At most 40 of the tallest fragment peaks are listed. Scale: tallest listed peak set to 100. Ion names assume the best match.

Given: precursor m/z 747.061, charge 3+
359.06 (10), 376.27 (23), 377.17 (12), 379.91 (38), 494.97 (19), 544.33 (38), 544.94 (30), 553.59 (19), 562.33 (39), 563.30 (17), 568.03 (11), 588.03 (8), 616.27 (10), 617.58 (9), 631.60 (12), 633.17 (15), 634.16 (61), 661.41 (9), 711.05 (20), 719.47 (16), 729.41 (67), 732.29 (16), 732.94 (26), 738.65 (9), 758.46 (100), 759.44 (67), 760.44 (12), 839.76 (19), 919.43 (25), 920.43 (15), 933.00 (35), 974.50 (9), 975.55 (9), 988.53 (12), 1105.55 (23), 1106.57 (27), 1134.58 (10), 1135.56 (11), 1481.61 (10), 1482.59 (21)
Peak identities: {"376.27": "y1", "562.33": "y2", "661.41": "y3", "758.46": "y4", "379.91": "y4²⁺", "974.50": "y6", "1134.58": "y7", "568.03": "y7²⁺", "617.58": "y8²⁺", "919.43": "b7", "1105.55": "b9", "553.59": "b9²⁺", "633.17": "b10²⁺", "1481.61": "b12", "839.76": "b14²⁺", "988.53": "b8-H2O", "494.97": "b8-H2O²⁺", "732.29": "b12-H2O²⁺", "544.33": "y2-H2O or b9-H2O²⁺", "563.30": "y2 isotope", "920.43": "b7 isotope"}
Call: [TMT6plex]-TVSSSEVSVC[Carbamidomethyl]SEPVWK[TMT6plex]
Probability correct: 99%
Could also be: -
Modifications: a TMT 6/10/11-plex tag on the N-terminus, carbamidomethylation on C10 and a TMT 6/10/11-plex tag on K16 | Monoisotopic mass: 2238.1608 Da | Matched intensity: 51% | Protein: Phosphatidylinositol 4,5-bisphosphate 3-kinase catalytic subunit delta isoform (PIK3CD, O00329) | Location: 357-372 | Organism: Homo sapiens | Order not shown by the fragments: T1-V7, S11-E12

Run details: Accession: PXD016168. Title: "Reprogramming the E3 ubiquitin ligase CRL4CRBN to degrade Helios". Material from Homo sapiens was analysed. The sample: run type: fraction series; strain: Jurkat; material: cells; health: T-cell acute lymphoblastic leukemia cell line; time: 4 hours; tmt channels: vehicle (DMSO) x3, ALV1 1 µM, ALV2 1 µM; fraction: 6. Peptides were generated by digestion with trypsin. Fragmentation by CID; spectra measured on Orbitrap Fusion Lumos. Low-resolution MS/MS; allow 0.5 m/z on fragment masses.